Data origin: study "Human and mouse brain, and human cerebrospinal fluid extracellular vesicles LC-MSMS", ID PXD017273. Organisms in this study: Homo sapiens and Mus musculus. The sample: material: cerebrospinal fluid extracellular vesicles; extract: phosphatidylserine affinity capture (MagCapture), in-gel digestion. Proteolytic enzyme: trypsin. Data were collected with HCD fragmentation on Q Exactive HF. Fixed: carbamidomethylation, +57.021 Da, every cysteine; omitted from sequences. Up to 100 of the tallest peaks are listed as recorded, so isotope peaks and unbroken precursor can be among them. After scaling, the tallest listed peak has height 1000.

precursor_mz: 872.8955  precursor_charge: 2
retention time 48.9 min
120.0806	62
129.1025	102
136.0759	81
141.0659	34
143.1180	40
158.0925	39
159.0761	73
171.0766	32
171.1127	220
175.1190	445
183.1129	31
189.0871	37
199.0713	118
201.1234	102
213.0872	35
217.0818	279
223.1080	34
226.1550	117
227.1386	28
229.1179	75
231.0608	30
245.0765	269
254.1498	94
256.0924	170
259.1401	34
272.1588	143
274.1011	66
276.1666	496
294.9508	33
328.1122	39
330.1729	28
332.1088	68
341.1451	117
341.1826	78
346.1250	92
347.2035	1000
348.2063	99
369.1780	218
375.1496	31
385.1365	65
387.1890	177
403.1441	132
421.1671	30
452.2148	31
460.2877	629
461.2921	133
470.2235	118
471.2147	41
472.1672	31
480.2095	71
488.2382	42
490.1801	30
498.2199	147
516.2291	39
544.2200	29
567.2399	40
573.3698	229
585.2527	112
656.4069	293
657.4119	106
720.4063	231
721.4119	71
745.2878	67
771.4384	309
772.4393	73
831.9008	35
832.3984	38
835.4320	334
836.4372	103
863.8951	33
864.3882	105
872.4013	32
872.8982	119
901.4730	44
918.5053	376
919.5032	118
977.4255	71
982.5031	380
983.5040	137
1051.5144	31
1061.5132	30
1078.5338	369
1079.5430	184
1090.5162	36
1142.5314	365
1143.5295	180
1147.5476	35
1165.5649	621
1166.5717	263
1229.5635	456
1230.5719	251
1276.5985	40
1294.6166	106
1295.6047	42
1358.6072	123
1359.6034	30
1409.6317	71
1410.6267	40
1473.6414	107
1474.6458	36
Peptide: LGTDESCFN(deam)M(ox)ILATR
P(correct): 0.99
Mods: deamidation on N9 and oxidation on M10
Precursor error: -2.5 ppm
Explained intensity: 87%
Order not shown by the fragments: L1-G2
Marked peaks: immonium F at 120.0806, int(GT-H2O) at 141.0659, a2 at 143.1180, y1-NH3 at 158.0925, int(GT) at 159.0761, b2 at 171.1127, y1 at 175.1190, int(TD-CO) at 189.0871, int(TD-H2O) at 199.0713, int(TD) at 217.0818, int(DE) at 245.0765, b3-H2O at 254.1498, int(GTD-H2O) at 256.0924, y2-NH3 at 259.1401, b3 at 272.1588, int(GTD) at 274.1011, y2 at 276.1666, int(TDE-H2O) at 328.1122, y3-NH3 at 330.1729, int(DES) at 332.1088, int(TDE) at 346.1250, y3 at 347.2035, y3 M+1 at 348.2063, b4-H2O at 369.1780, b4 at 387.1890, int(GTDE) at 403.1441, y4 at 460.2877, y4 M+1 at 461.2921, a5 at 488.2382, b5-H2O at 498.2199, b5 at 516.2291, y5 at 573.3698, b6-H2O at 585.2527, y6-CH4SO at 656.4069, y6-CH4SO M+1 at 657.4119, y6 at 720.4063, y6 M+1 at 721.4119, b7-H2O at 745.2878, y7-CH4SO at 771.4384, y7-CH4SO M+1 at 772.4393, y7 at 835.4320, y7 M+1 at 836.4372, parent-H2O^2 at 863.8951, parent-NH3^2 at 864.3882, parent^2 at 872.8982, y8-CH4SO at 918.5053, y8-CH4SO M+1 at 919.5032, y8 at 982.5031, y8 M+1 at 983.5040, y9-CH4SO at 1078.5338, y9-CH4SO M+1 at 1079.5430, y9 at 1142.5314, y9 M+1 at 1143.5295, y10-CH4SO at 1165.5649, y10-CH4SO M+1 at 1166.5717, y10 at 1229.5635, y10 M+1 at 1230.5719, y11-CH4SO at 1294.6166, y11 at 1358.6072, y11 M+1 at 1359.6034, y12-CH4SO at 1409.6317, y12-CH4SO M+1 at 1410.6267, y12 at 1473.6414, y12 M+1 at 1474.6458